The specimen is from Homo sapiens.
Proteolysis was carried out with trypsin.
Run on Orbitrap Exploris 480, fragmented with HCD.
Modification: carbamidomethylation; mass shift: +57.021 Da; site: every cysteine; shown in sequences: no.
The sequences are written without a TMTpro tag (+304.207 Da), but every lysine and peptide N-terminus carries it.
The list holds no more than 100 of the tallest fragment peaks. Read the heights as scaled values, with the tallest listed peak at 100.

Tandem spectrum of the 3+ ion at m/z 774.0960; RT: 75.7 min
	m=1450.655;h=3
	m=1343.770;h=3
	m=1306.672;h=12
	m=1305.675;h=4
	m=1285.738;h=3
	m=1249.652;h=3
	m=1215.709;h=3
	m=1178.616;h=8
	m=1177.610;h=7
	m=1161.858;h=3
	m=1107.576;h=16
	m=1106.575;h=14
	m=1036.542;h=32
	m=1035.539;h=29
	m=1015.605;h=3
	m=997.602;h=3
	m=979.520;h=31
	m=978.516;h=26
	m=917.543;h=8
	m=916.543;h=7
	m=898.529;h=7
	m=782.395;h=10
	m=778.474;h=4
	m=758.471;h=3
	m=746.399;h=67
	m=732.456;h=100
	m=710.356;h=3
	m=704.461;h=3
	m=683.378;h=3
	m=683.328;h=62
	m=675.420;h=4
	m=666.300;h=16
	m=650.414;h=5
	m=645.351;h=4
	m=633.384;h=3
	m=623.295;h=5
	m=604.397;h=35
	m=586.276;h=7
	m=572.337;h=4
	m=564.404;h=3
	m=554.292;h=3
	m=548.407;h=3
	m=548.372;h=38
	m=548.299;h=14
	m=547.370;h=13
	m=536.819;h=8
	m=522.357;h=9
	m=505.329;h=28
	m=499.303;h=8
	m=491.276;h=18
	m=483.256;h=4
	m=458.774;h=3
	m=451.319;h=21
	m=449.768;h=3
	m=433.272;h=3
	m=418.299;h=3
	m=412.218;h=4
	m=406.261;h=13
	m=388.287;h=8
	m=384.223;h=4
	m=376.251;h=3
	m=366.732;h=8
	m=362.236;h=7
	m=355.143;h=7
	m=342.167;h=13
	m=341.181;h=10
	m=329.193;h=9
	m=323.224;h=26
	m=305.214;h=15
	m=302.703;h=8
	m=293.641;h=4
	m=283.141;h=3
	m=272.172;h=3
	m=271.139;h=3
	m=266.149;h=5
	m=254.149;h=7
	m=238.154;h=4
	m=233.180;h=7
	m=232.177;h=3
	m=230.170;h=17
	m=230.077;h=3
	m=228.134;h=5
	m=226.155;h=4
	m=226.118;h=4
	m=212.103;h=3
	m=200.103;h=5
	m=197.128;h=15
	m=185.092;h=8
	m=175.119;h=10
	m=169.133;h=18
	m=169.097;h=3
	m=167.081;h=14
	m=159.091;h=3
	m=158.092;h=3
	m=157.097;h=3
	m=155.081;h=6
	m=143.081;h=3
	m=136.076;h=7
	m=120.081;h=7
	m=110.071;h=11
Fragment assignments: 175.119 (y1 +R), 329.193 (y3 +PG), 586.276 (y5 +PC), 293.641 (y5++), 683.328 (y6 +P), 342.167 (y6++), 782.395 (y7 +V), 978.516 (y9 +PV), 1035.539 (y10 +G), 1106.575 (y11 +A), 1177.610 (y12 +A), 1305.675 (y14 +GA), 406.261 (b1 +T), 505.329 (b2 +V), 604.397 (b3 +V), 732.456 (b4 +Q), 916.543 (b6 +PS), 1015.605 (b7 +V), 1285.738 (b11), 158.092 (y1-NH3), 666.300 (y6-NH3), 898.529 (b6-H2O), 997.602 (b7-H2O), 704.461 (a4), 143.081 (int(AA)), 155.081 (int(GP)), 157.097 (int(VG)), 167.081 (int(PS-H2O)), 169.133 (int(PV-CO)), 185.092 (int(PS)), 197.128 (int(PV)), 200.103 (int(GAA)), 226.118 (int(QP)), 228.134 (int(VQ)), 254.149 (int(GPV)), 271.139 (int(GAAA)), 341.181 (int(PSVG)), 355.143 (int(PPC)), 412.218 (int(VQPS)), 483.256 (int(PSVGAA)), 305.214 (tag ion), 979.520 (y9 iso1), 1036.542 (y10 iso1), 1107.576 (y11 iso1), 1178.616 (y12 iso1)
Potential peptides:
  TVVQPSVGAAAGPVVPPCPGR | 99%
PTMs: only the fixed ones
Chemical formula: C96[13C]7H171N27[15N]2O29S
Calculated mass: 2319.2694 Da
Precursor error: -1.4 ppm
Share of listed intensity explained: 59%
Bond coverage: 15 of 20
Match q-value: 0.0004
Source protein: Alpha-2-HS-glycoprotein (AHSG, P02765)
Location: 341-361
Species: Homo sapiens
Stretches of unproven order: P5-S6, G8-A9, P13-V14, P17-C18, P19-G20